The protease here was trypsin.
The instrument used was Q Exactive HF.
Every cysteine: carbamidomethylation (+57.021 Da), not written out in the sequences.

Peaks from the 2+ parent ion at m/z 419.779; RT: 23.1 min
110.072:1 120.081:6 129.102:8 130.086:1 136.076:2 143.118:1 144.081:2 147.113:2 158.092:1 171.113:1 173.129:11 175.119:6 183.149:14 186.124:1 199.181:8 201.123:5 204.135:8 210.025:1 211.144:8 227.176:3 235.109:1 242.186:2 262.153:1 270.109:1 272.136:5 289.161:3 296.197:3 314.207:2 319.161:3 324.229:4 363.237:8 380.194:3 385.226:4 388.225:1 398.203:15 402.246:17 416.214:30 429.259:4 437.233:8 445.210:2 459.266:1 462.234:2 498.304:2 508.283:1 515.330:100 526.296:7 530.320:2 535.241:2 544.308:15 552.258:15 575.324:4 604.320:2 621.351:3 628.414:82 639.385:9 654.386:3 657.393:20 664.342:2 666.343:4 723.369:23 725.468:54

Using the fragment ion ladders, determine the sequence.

The 2+ precursor at m/z 419.779 corresponds to a neutral mass of 837.543 Da.

y series, read from the C-terminus, starting from water plus a proton (19.018):
y1 175.119: +156.101 = R
y2 289.161: +114.042 = N
y3 402.246: +113.085 = L/I
y4 515.330: +113.084 = L/I
y5 628.414: +113.084 = L/I
y6 725.468: +97.054 = P
The gap from the last y ion to the whole peptide (MH+) is 113.08, which corresponds to L/I

Stepping through the b ions from the N-terminus, beginning from a proton (1.007):
b2 211.144: +210.137 = maybe L/I + P; order not shown
b3 324.229: +113.085 = L/I

Sequence matched: IPIIINR (theoretical mass 837.544 Da). Caveat: nothing in these steps tells L from I.

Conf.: 99%
Ion assignments: 158.092 is y1-17 | 175.119 is y1 | 183.149 is a2 | 199.181 is II-28 internal | 211.144 is b2 | 227.176 is II internal | 272.136 is y2-17 | 289.161 is y2 | 324.229 is b3 | 363.237 is y6^2+ | 402.246 is y3 | 498.304 is y4-17 | 515.330 is y4 | 628.414 is y5 | 725.468 is y6